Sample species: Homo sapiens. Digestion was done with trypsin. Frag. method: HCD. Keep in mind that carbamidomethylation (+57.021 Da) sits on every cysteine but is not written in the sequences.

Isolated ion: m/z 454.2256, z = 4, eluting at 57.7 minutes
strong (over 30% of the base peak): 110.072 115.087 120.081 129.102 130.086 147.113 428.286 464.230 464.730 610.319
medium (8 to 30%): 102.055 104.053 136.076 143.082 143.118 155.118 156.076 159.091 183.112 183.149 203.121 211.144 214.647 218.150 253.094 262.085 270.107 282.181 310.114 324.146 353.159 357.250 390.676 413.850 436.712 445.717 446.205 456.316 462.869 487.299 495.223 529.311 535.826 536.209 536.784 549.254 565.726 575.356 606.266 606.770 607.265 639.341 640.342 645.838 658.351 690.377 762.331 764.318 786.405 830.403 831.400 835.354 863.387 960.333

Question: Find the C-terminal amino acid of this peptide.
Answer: Lysine [K].

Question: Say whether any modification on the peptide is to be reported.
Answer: Yes - deamidation on N2.

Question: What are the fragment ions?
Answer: imm. H (110.072) | y1-H2O (129.102) | imm. F (120.081) | y1 (147.113) | y1-NH3 (130.086) | y4 (428.286) | y2 (218.150) | b3 (310.114) | y5 (575.356) | b5 (536.209) | y14-NH3 2+ (830.403) | b2 (253.094) | y4 2+ (214.647) | int. N(+0.98)GP (270.107) | imm. W (159.091) | imm. E (102.055) | b10 3+ (413.850) | b12 3+ (495.223) | b11 3+ (462.869) | y6 (690.377) | int. PIA (282.181)

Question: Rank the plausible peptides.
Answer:
* HN(+0.98)GPEHWHKDFPIAK (98%)

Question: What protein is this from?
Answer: Carbonic anhydrase 2 (CA2, P00918), residues 10 to 24.

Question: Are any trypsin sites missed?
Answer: 1, located after K9.

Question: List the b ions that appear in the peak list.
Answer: b2, b3, b5, b10, b11 and b12.